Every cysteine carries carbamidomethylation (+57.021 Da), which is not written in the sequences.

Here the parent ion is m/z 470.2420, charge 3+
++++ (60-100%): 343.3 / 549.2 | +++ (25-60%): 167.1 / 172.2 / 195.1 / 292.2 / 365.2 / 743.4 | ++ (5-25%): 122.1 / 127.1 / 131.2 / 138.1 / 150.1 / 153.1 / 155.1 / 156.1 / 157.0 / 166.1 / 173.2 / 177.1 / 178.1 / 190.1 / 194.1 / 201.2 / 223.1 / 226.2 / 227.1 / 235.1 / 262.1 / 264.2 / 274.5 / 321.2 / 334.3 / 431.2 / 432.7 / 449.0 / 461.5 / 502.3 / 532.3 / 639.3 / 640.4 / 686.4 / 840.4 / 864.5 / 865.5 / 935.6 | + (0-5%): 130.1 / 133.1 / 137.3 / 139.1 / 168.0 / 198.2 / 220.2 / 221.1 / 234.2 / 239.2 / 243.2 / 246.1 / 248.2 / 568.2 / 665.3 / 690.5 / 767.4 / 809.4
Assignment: LCTVAPQHANAAR, high
PTMs: only the fixed ones
Formula: C58H97N21O18S
Cleavages seen: 6 of 12
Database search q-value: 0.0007
Neutral mass: 1407.704 Da
Residues whose order the peaks leave open: L1-V4, N10-R13
Interpreted peaks: y8 at 864.5, y6 at 639.3, y8++ or y12+++ at 432.7, y4 at 431.2, y5 at 502.3, y6 M+1 at 640.4, y8 M+1 at 865.5, y9 at 935.6, y7 at 767.4

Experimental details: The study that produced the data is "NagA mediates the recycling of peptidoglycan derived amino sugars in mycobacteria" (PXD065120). Biological source: Mycolicibacterium smegmatis. Sample conditions: material: whole cells; medium: Middlebrook 7H9; time: mid-exponential phase (OD600 0.8); genotype: nagA deletion mutant. Digest: trypsin. Data acquired on Orbitrap Fusion. The fragment scans are low resolution (about ±0.5 m/z).